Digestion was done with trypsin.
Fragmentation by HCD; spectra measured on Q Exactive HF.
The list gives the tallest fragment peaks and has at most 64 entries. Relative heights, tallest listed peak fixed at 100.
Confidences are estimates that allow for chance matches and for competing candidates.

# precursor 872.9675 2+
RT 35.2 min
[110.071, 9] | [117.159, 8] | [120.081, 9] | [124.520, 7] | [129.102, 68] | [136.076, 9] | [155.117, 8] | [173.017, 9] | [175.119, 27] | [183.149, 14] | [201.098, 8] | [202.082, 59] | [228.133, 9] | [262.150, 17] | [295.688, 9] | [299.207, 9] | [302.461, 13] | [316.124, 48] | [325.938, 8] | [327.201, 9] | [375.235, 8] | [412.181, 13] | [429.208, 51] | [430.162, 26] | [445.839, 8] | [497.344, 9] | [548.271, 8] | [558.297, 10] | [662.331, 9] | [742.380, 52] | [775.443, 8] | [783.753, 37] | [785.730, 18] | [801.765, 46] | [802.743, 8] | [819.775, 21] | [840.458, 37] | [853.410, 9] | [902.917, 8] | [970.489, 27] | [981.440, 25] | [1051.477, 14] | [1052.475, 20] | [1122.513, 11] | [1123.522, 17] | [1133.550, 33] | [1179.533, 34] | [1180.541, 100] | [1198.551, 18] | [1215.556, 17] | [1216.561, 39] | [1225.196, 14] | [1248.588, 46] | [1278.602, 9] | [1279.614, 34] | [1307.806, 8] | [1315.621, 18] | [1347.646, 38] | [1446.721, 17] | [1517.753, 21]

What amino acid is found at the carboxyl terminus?
R, arginine.

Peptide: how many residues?
16 residues long.

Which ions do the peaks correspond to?
175.119 → y1
558.297 → y5
742.380 → y7
970.489 → y9
1133.550 → y10
1248.588 → y11
1347.646 → y12
1446.721 → y13
1517.753 → y14
299.207 → b3
497.344 → b5
775.443 → b7
853.410 → y8-H2O
136.076 → Imm-Y

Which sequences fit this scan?
KVAVVDYVEPSPQGTR (almost certain, 99%)

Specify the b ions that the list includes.
b3, b5 and b7.

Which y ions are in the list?
y1, y5, y7, y9, y10, y11, y12, y13 and y14.